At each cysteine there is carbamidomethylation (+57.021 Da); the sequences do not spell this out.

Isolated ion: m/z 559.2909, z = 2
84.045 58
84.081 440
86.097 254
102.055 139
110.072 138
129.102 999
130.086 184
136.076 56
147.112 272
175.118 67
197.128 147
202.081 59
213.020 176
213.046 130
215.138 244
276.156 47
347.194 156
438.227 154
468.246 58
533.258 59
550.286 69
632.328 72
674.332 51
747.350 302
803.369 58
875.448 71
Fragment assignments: 147.112 y1, 276.156 y2, 347.194 y3, 533.258 y5, 632.328 y6, 747.350 y7, 875.448 y8, 438.227 y8^2, 129.102 y1-H2O, 130.086 y1-NH3, 468.246 b4-H2O, 102.055 a1, 215.138 a2, 550.286 precursor-H2O^2, 84.045 Imm-E-H2O, 84.081 Imm-K-NH3, 86.097 Imm-L/I
Potential peptides: {"ELKDVADAEK": "99%"}
Precursor mass error: +0.9 ppm
Bond coverage: 7 of 9
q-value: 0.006

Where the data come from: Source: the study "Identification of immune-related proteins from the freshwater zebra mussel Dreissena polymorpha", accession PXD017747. This sample is of Dreissena polymorpha origin. Proteolytic enzyme: trypsin. For these measurements the instrument was Q Exactive HF.